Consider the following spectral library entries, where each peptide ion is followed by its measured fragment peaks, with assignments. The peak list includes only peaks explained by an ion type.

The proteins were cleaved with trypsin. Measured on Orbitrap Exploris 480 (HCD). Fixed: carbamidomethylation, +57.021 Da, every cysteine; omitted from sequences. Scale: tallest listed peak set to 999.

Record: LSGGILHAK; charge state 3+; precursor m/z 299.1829
110.072 = 814 [imm(H)]; 129.102 = 999 [y1-18]; 130.086 = 493 [y1-17]; 147.113 = 812 [y1]; 173.129 = 367 [a2]; 183.113 = 160 [b2-18]; 201.124 = 960 [b2]; 202.083 = 143 [int. SGG]; 218.150 = 297 [y2]; 228.134 = 148 [int. GGI]
240.135 = 179 [b3-18]; 319.704 = 157 [y6^2+]; 322.188 = 371 [int. LHA]; 348.214 = 262 [y7^2+]; 355.210 = 590 [y3]; 383.216 = 155 [y8-17^2+]; 421.258 = 109 [int. GILH]; 468.294 = 800 [y4]; 581.379 = 127 [y5]; 638.400 = 352 [y6]
695.420 = 334 [y7]
P(correct): 99%

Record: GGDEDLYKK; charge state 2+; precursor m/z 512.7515
115.050 = 366 [b2]; 129.102 = 999 [y1-18]; 130.086 = 272 [y1-17]; 136.076 = 288 [imm(Y)]; 147.113 = 398 [y1]; 230.078 = 283 [b3]; 257.197 = 93 [y2-18]; 275.208 = 287 [y2]; 341.109 = 39 [b4-18]; 358.159 = 61 [int. EDL]
360.102 = 124 [int. DED]; 389.213 = 156 [y6-18^2+]; 398.216 = 73 [y6^2+]; 438.271 = 277 [y3]; 455.728 = 108 [y7^2+]; 474.144 = 52 [b5]; 484.241 = 146 [y8^2+]; 551.354 = 239 [y4]; 587.228 = 44 [b6]; 666.383 = 430 [y5]
777.411 = 120 [y6-18]; 795.427 = 269 [y6]; 910.452 = 232 [y7]
P(correct): 99%